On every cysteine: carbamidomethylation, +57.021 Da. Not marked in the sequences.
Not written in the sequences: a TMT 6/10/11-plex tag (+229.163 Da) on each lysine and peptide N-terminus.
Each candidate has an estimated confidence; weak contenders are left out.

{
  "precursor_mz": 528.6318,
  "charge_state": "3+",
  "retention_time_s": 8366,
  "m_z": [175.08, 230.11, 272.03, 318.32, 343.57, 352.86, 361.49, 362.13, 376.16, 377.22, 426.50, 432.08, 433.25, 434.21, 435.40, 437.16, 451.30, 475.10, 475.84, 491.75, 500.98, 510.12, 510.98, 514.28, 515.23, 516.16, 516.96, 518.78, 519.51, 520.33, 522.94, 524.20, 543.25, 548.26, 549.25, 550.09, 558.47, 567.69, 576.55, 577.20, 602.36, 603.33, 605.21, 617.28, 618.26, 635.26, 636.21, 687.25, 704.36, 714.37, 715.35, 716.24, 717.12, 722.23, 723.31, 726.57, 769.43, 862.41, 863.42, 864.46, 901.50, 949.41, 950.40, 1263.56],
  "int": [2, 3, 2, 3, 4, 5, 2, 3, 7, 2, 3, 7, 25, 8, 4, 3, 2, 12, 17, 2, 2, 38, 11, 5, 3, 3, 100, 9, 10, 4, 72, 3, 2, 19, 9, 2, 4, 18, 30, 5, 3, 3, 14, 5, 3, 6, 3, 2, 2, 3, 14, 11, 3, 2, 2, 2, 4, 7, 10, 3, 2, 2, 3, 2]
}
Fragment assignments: y5²⁺ (362.13), y1 (376.16), y1 isotope (377.22), y2 (433.25), y2 isotope (434.21), b6²⁺ (475.10), b7-H2O²⁺ (510.12), b7²⁺ (518.78), precursor-H2O³⁺ (522.94), y3 (548.26), y3 isotope (549.25), b8-H2O²⁺ or b8-NH3²⁺ (567.69), b8²⁺ (576.55), b3 (602.36), b9²⁺ (605.21), y4-H2O (617.28), y4 (635.26), y4 isotope (636.21), b4 (715.35), y5 (722.23), b5 (862.41), b6 (949.41)
Putative IDs: {"WVSIFSSDGK": 0.99}
Elemental formula: C68[13C]8H116N14[15N]2O20 | Precursor error: -1.6 ppm | Intensity explained: 54% | Bond coverage: 7 of 9 | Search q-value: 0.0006 | Protein match: Tripartite motif-containing protein 2 (TRIM2, Q9C040) | Taxon: Homo sapiens | Stretches of unproven order: W1-S3

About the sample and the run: Derived from Homo sapiens. Proteolytic enzyme: trypsin. Mass spectrometer Orbitrap Fusion, fragmentation CID. Fragments were measured at unit resolution, so match them within 0.5 m/z.